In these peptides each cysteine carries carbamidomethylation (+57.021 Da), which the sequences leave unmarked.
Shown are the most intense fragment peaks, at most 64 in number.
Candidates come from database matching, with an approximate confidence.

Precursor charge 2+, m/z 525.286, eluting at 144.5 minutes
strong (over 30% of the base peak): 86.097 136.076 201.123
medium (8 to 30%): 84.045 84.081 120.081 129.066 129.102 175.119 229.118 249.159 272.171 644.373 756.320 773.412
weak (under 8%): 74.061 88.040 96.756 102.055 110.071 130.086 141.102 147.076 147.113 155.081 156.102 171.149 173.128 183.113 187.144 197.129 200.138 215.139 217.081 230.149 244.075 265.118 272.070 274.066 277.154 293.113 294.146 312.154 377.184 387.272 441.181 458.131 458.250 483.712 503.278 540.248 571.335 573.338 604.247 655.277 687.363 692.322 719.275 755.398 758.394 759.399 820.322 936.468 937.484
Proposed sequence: IYEAADLVR (confidence 99%)
PTMs: none
Formula: C47H76N12O15
Calculated monoisotopic mass: 1048.5553 Da
Cleavages seen: 6 of 8
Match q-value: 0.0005
Protein: Epidermal retinol dehydrogenase 2 (TRIADDRAFT_62171, B3SD14)
Residues: 102-110
Residues the ladder does not order: A5-D6, L7-V8
Peak identities: y1 at 175.119; y3 at 387.272; y5 at 573.338; y6 at 644.373; y7 at 773.412; y8 at 936.468; b2 at 277.154; y7-H2O at 755.398; a2 at 249.159; immonium E-H2O at 84.045; immonium L/I at 86.097; immonium D at 88.040; immonium E at 102.055; immonium Y at 136.076
Probably mixed in: DLTDYM[Oxidation]M[Oxidation]K, charge 2, m/z 524.72; its peaks: y1 at 147.113; b2 at 229.118; y2 at 294.146; y3 at 441.181; y4 at 604.247; y5 at 719.275; y6 at 820.322

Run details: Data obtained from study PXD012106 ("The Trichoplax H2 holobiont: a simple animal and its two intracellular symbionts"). The sample was taken from Trichoplax sp. H2. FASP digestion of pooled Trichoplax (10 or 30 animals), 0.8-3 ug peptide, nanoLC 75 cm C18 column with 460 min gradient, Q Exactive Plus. Conditions of this sample: material: whole animals. Protein cleavage by trypsin. Precursor fragmentation: HCD.